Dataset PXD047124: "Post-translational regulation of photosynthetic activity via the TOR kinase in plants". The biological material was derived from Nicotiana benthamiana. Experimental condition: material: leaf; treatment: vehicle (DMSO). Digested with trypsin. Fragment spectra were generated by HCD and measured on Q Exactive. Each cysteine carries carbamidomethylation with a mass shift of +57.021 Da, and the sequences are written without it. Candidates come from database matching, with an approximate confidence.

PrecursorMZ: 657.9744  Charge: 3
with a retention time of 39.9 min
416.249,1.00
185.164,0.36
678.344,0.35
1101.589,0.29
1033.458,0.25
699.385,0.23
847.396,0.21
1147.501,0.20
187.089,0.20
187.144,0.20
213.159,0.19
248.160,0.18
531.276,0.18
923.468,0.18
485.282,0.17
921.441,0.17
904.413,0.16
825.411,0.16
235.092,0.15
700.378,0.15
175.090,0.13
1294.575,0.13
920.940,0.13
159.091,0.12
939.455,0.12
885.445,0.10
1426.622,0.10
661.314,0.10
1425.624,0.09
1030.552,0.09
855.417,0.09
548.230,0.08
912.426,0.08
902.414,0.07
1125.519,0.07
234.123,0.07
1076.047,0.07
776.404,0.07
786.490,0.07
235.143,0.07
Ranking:
- MMERLWGENFFDPATK (0.99)
Modified residues: none
Molecular formula: C89H130N22O25S2
Monoisotopic mass: 1970.9019 Da
Precursor error: -0.3 ppm
Matched intensity: 58%
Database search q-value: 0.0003
Precursor neutral mass: 1970.901 Da
Order not fixed by the main ion series: E3-R4, P13-A14, T15-K16
Peaks accounted for: 248.160: y2; 416.249: y4; 531.276: y5; 678.344: y6; 825.411: y7; 939.455: y8; 1125.519: y10; 855.417: y14(2+); 920.940: y15(2+); 548.230: b4; 661.314: b5; 847.396: b6; 904.413: b7; 1033.458: b8; 1147.501: b9; 1294.575: b10; 921.441: y8-H2O; 912.426: y15-NH3(2+); 235.092: a2; 159.091: immonium W